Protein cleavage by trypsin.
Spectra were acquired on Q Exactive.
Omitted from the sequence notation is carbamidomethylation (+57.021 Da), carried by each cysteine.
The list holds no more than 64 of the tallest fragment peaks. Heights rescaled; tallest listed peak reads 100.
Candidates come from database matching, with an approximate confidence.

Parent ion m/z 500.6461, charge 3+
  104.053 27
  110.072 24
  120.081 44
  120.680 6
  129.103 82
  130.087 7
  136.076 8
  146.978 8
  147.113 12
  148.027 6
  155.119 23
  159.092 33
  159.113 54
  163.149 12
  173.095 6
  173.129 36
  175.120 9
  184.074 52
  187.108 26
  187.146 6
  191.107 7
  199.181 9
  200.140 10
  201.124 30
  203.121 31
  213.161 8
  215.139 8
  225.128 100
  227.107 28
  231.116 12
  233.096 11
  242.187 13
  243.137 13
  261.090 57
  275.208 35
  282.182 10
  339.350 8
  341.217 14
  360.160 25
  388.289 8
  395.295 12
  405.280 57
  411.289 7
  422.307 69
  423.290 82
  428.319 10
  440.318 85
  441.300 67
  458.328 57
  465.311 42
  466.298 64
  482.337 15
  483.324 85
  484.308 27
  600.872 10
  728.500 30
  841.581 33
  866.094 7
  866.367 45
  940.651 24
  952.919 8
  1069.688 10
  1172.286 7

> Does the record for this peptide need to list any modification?
No reportable modification.

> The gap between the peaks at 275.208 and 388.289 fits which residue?
Difference 113.081, in line with leucine or isoleucine (L/I) (residue mass 113.084).

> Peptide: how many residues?
Peptide length = 13 residues.

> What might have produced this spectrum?
LSVMEVINLLLKK
Estimated probability: 99%

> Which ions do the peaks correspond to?
104.05 [immonium M]; 129.10 [y1-H2O]; 130.09 [y1-NH3]; 147.11 [y1]; 173.13 [a2]; 201.12 [b2]; 275.21 [y2]; 282.18 [b3-H2O]; 388.29 [y3]; 600.87 [y10 2+]; 728.50 [y6]; 841.58 [y7]; 940.65 [y8]; 1069.69 [y9]

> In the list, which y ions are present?
y1, y2, y3, y6, y7, y8, y9 and y10.

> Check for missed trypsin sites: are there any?
Missed cleavages: 1; C-terminal to K12.

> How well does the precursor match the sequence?
Calc. m/z 500.6458, error +0.5 ppm.